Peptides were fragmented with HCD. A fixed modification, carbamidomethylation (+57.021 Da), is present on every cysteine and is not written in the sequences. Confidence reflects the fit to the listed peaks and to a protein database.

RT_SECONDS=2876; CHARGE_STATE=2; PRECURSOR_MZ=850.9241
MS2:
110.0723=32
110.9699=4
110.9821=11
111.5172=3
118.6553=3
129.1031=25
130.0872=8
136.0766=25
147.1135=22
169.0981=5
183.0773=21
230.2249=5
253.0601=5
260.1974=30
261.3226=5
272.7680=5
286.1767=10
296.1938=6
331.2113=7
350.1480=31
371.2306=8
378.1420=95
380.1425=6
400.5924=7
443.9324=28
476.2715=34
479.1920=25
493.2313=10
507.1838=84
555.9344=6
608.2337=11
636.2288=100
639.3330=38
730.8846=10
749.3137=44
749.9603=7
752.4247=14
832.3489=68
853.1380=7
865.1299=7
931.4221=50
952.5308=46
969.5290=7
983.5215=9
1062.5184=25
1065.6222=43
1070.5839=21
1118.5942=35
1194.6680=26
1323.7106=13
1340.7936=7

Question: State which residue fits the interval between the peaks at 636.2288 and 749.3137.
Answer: The spacing of 113.0849 matches leucine or isoleucine (L/I), whose residue mass is 113.0841.

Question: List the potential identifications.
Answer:
1. [-17.0265]-QEHEELTVLYSELK	99%

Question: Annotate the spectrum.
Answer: 110.0723: H immonium; 129.1031: y1-H2O; 130.0872: y1-NH3; 136.0766: Y immonium; 147.1135: y1; 260.1974: y2; 350.1480: a3; 371.2306: y3-H2O; 378.1420: b3; 476.2715: y4; 479.1920: a4; 493.2313: internal LYSE; 507.1838: b4; 608.2337: a5; 636.2288: b5; 639.3330: y5; 730.8846: y12(2+); 749.3137: b6; 752.4247: y6; 832.3489: b7-H2O; 931.4221: b8-H2O; 952.5308: y8; 1062.5184: b9; 1065.6222: y9; 1194.6680: y10; 1323.7106: y11

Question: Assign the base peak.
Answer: That's b5 at m/z 636.2288, in other words the first 5 residues (QEHEE), charge 1+.

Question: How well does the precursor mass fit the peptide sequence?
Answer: The error is +1.9 ppm relative to the theoretical m/z of 850.9225.